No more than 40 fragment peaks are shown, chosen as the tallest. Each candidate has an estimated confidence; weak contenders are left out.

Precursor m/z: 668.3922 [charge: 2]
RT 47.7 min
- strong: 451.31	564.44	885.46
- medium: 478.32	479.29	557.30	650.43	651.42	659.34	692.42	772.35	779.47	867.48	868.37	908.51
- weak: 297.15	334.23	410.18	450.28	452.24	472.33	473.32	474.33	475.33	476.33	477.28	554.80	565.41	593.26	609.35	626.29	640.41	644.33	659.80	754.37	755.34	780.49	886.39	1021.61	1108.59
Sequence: NLSLESQIK(tmtpro) - 0.99
Elemental formula: C52[13C]7H103N13[15N]2O19; Monoisotopic mass: 1334.7730 Da; Mass error: -2.4 ppm; Matched intensity: 73%; Bond coverage: 7 of 8; Protein match: ORC ubiquitin ligase 1 (OBI1, Q5W0B1); Location: 117-125; Species: Homo sapiens; Precursor neutral mass: 1334.770 Da; Residues whose order the peaks leave open: N1-L2
Peak annotations:
  297.15 b3-H2O
  410.18 b4-H2O
  451.31 y1
  452.24 y1 iso1
  554.80 y7²⁺
  557.30 b5
  564.44 y2
  565.41 y2 iso1
  626.29 b6-H2O
  644.33 b6
  659.34 parent-H2O²⁺
  692.42 y3
  754.37 b7-H2O
  772.35 b7
  779.47 y4
  780.49 y4 iso1
  867.48 b8-H2O
  868.37 b8-NH3
  885.46 b8
  886.39 b8 iso1
  908.51 y5
  1021.61 y6
  1108.59 y7

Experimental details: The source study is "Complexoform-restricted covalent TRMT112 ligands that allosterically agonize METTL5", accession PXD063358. The origin of the sample is Homo sapiens. Sample conditions: strain: Ramos; material: cells; extract: streptavidin enrichment of probe-labelled proteins (protein-directed ABPP); method: TMT multiplex, MS3, Orbitrap; multiplexed conditions: DMSO or competitors FWG-1A, FWG-1B, FWG-2A, FWG-2B (50 µM, 3 h) followed by alkyne probes FWG-3A, FWG-3B, FWG-4A, FWG-4B (10 µM, 1 h); fraction: 05. Enzyme used for proteolysis: trypsin. Fragmentation mode: CID. Expect fragment mass errors of up to 0.5 m/z.